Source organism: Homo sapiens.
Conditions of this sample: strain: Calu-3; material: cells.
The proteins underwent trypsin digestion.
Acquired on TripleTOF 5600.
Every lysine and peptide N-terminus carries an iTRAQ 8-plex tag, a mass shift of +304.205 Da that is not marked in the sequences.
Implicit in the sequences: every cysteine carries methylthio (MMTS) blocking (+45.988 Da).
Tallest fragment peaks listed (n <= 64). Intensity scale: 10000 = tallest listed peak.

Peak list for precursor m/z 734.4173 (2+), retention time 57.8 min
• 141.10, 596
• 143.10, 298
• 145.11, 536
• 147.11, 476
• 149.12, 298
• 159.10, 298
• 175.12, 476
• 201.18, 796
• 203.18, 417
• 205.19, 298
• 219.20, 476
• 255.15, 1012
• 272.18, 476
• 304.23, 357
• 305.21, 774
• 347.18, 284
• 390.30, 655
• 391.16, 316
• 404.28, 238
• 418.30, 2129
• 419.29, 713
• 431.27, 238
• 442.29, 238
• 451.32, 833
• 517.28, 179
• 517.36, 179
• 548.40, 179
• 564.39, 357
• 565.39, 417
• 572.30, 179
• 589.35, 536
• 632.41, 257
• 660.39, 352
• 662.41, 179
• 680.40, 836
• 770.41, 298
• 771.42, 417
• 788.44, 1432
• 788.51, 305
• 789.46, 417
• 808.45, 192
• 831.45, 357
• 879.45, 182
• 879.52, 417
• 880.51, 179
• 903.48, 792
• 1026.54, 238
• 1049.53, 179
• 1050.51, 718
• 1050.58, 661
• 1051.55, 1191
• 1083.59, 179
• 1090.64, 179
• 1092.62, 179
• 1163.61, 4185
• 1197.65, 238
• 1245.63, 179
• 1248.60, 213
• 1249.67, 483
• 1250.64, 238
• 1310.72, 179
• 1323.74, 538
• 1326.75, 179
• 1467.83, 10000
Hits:
* LFDQAFGLPR (99%)
PTMs: only the fixed ones; Molecular formula: C62[13C]7H106N17[15N]O17; Calculated monoisotopic mass: 1466.8189 Da; Precursor mass error: +0.8 ppm; Share of listed intensity explained: 48%; Bond coverage: 8 of 9; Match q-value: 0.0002; Protein: Heat shock protein beta-1 (HSPB1, P04792); Measured neutral mass: 1466.820 Da; Order not fixed by the main ion series: L8-P9
Peak labels: 175.12 -> y1; 442.29 -> y4; 589.35 -> y5; 660.39 -> y6; 788.44 -> y7; 903.48 -> y8; 418.30 -> b1; 680.40 -> b3; 808.45 -> b4; 1026.54 -> b6; 1083.59 -> b7; 255.15 -> y2-17; 771.42 -> y7-17; 390.30 -> a1; 1467.83 -> prec; 305.21 -> tag ion